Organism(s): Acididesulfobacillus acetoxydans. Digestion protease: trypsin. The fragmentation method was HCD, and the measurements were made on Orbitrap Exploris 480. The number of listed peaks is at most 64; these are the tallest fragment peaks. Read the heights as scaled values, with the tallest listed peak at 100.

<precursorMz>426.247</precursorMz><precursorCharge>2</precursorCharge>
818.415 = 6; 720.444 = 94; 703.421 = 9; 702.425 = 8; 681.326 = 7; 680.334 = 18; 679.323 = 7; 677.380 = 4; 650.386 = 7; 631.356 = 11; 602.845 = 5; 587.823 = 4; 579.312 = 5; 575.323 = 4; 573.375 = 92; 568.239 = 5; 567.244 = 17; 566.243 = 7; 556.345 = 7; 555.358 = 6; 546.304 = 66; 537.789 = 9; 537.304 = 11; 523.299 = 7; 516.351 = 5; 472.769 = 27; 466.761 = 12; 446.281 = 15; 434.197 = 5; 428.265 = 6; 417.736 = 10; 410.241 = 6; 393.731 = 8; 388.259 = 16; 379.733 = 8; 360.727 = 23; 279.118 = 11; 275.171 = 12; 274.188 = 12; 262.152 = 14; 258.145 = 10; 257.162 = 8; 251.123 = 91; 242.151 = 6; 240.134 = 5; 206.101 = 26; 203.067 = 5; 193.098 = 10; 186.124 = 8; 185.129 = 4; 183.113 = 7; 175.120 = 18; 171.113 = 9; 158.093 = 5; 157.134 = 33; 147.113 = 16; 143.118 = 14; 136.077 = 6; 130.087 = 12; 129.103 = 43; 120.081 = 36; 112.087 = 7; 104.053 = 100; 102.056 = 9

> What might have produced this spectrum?
MFGKLQK
How sure: confident

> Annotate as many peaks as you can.
104.053: immonium M
120.081: immonium F
129.103: y1-H2O
130.087: y1-NH3
147.113: y1
186.124: int(GK)
242.151: int(LQ)
251.123: a2
257.162: y2-H2O
258.145: y2-NH3
275.171: y2
279.118: b2
360.727: y6(2+)
388.259: y3
417.736: prec-NH3(2+)
446.281: int(FGKL)
516.351: y4
556.345: y5-NH3
573.375: y5
703.421: y6-NH3
720.444: y6

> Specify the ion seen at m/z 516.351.
m/z 516.351 represents y4, namely the last 4 residues (KLQK), charge 1+.

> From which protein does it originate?
Sporulation protein YqfC (DEACI_1272, A0A8S0XDF9), residues 1 to 7.